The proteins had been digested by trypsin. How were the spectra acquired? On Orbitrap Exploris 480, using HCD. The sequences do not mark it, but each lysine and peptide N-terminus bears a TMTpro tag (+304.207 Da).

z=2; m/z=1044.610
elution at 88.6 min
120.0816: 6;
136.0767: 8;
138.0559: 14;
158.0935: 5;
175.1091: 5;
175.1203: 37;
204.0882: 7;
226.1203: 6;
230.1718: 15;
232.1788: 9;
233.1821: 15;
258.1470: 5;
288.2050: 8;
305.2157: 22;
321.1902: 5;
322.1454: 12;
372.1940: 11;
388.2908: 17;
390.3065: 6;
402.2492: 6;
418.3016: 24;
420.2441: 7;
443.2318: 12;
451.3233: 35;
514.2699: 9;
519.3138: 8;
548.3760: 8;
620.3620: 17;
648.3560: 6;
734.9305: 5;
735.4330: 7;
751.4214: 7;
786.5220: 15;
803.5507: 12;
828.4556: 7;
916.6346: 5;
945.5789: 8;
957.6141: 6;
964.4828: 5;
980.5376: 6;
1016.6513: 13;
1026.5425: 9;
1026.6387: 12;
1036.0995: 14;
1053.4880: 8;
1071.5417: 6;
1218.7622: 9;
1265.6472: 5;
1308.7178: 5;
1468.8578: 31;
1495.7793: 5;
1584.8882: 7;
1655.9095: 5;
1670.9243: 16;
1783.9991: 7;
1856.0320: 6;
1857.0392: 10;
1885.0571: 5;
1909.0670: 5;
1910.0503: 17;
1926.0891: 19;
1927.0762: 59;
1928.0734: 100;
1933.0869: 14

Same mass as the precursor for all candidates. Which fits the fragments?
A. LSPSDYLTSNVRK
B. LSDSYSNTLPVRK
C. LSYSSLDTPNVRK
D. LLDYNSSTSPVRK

Option: B; peptide: LSDSYSNTLPVRK. Matches (b and y ions) = 3 for A, 10 for B, 3 for C and 4 for D.

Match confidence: 99%
Interpreted peaks:
imm Y: 136.0767
cleaved tag: 305.2157
a1: 390.3065
b1: 418.3016
y1: 451.3233
b3: 620.3620
y10²⁺: 734.9305
y10²⁺ iso1: 735.4330
y4-NH3: 786.5220
y4: 803.5507
y5: 916.6346
parent-NH3²⁺: 1036.0995
b7: 1071.5417
y8: 1218.7622
y10: 1468.8578
y12: 1670.9243